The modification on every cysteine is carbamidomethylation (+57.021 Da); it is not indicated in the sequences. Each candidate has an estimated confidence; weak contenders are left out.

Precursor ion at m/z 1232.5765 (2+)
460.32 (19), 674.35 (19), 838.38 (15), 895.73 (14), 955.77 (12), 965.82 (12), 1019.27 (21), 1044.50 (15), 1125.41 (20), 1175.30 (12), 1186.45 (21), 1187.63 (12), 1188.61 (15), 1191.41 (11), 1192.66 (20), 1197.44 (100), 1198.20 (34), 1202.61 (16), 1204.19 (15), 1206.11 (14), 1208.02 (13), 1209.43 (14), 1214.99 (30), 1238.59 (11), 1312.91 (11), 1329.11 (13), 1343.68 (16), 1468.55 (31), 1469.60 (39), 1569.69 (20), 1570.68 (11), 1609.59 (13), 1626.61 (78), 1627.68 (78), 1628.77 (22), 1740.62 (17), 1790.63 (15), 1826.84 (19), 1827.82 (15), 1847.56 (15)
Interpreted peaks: 460.32 is y4 | 674.35 is y6 +TL | 1125.41 is y9 +CQY | 1238.59 is y10 +L | 1468.55 is y12 +N[Deamidated]D | 1569.69 is y13 +T | 1626.61 is y14 +G | 1826.84 is y16 +SI | 838.38 is b7 | 1790.63 is b15 | 1209.43 is b11-NH3 | 1609.59 is b14-H2O or y14-NH3 | 1570.68 is y13 isotope | 1827.82 is y16 isotope
Top hit: EVDFFSIGTN[Deamidated]DLCQYTLAVDR (confidence 95%)
Molecular formula: C108H162N26O38S
Calculated mass: 2463.1264 Da
Error: +4.9 ppm
Share of listed intensity explained: 33%
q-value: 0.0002
Observed mass: 2463.138 Da

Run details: The sample was sourced from Eubacterium limosum. Sample details: strain: ATCC 8486; genome: CP019962.1; material: cells; treatment: gamma-butyrobetaine as growth substrate; dose: 50 mM; medium: defined anaerobic low salt medium. Cleaved with trypsin. Data were collected on Orbitrap Fusion. Low-resolution MS/MS; allow 0.5 m/z on fragment masses.